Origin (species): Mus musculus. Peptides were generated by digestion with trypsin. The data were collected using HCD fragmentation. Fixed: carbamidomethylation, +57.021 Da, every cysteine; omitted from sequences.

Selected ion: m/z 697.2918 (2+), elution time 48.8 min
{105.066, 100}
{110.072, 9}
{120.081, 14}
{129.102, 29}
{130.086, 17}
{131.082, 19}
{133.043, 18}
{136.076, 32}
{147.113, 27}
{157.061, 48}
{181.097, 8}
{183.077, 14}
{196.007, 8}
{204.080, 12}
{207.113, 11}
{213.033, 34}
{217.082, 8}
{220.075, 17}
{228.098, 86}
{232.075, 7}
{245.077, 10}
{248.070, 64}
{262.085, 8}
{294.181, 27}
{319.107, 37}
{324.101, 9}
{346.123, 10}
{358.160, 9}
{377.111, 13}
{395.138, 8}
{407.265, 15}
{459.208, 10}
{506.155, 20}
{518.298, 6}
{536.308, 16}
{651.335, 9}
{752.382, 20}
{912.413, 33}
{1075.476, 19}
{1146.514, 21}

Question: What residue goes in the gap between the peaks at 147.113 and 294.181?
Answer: Difference 147.068, in line with phenylalanine (F) (residue mass 147.068).

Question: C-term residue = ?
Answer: Residue: lysine (K).

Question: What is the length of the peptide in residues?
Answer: 11 residues.

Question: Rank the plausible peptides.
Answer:
- SCAYCTDELFK (high, 99%)

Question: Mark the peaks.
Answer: 147.113 = y(1) | 294.181 = y(2) | 407.265 = y(3) | 536.308 = y(4) | 651.335 = y(5) | 752.382 = y(6) | 912.413 = y(7) | 1075.476 = y(8) | 1146.514 = y(9) | 248.070 = b(2) | 319.107 = b(3) | 129.102 = y(1)-H2O | 130.086 = y(1)-NH3 | 518.298 = y(4)-H2O | 220.075 = a(2) | 204.080 = int. CA-CO | 217.082 = int. TD | 232.075 = int. CA | 245.077 = int. DE | 262.085 = int. CT | 324.101 = int. YC | 346.123 = int. TDE | 358.160 = int. DEL | 377.111 = int. CTD | 395.138 = int. CAY | 459.208 = int. TDEL | 506.155 = int. CTDE | 120.081 = F immonium | 133.043 = C(cam) immonium | 136.076 = Y immonium

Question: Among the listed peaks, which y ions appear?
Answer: y1, y2, y3, y4, y5, y6, y7, y8 and y9.

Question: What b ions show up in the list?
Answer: b2 and b3.

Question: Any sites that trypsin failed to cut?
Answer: There are none.

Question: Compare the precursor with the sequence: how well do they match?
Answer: The deviation from the calculated m/z of 697.2918 is 0.0 ppm.